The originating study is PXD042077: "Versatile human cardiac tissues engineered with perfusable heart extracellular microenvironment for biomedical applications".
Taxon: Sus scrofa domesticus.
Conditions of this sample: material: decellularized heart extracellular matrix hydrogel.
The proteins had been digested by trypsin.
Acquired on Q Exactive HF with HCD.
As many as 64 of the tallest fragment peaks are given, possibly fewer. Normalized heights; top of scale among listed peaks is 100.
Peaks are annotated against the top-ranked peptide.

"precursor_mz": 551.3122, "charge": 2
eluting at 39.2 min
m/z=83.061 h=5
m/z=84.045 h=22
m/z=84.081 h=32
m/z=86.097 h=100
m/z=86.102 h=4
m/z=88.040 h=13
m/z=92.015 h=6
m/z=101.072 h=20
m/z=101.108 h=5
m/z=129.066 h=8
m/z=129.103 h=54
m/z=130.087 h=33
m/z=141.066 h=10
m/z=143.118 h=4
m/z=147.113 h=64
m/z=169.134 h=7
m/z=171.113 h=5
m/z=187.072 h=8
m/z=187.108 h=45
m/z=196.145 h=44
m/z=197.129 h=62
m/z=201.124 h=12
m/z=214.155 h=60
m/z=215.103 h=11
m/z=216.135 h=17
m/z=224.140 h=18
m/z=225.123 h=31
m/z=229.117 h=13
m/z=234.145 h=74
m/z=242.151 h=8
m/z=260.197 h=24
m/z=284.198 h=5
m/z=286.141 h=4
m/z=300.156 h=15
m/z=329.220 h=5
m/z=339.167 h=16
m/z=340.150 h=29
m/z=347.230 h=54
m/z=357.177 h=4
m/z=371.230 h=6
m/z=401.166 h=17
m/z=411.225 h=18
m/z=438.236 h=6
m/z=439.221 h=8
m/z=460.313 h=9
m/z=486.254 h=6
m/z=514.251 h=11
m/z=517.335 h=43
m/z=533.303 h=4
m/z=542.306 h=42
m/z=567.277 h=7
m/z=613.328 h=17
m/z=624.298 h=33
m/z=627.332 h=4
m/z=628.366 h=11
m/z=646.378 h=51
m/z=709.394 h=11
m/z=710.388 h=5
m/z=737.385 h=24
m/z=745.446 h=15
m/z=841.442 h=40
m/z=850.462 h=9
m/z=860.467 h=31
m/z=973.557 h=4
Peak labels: y1 at 147.113, y2 at 234.145, y3 at 347.230, y4 at 460.313, y5 at 517.335, y6 at 646.378, y7 at 745.446, y8 at 860.467, y9 at 973.557, b2 at 242.151, b3 at 357.177, y1-H2O at 129.103, y1-NH3 at 130.087, y2-H2O at 216.135, y3-H2O at 329.220, y6-H2O at 628.366, b2-H2O at 224.140, b2-NH3 at 225.123, b3-H2O at 339.167, b3-NH3 at 340.150, b4-H2O at 438.236, b4-NH3 at 439.221, b5-H2O at 567.277, b6-H2O at 624.298, b7-H2O at 737.385, b8-H2O at 850.462, a1 at 101.072, a2 at 214.155, precursor-H2O²⁺ at 542.306, internal-GI-CO at 143.118, internal-GI at 171.113, internal-EG at 187.072, internal-DV-CO at 187.108, internal-LS at 201.124, internal-DV at 215.103, internal-LD at 229.117, internal-GIL at 284.198, internal-VEG at 286.141, internal-EGI at 300.156, internal-GILS at 371.230, internal-DVEG at 401.166, E-H2O immonium at 84.045, K-NH3 immonium at 84.081, L/I immonium at 86.097, D immonium at 88.040, K immonium at 101.108
Assignment: QLDVEGILSK
Reliability: 99%
Runners-up: n/a
Modifications: none
Calculated monoisotopic mass: 1100.6077 Da
Mass error: +1.9 ppm
Bond coverage: 9 of 9
Source protein: Dystrophin (DMD, Q5GN48)
Organism: Sus scrofa
Observed mass: 1100.610 Da
Residues the ladder does not order: none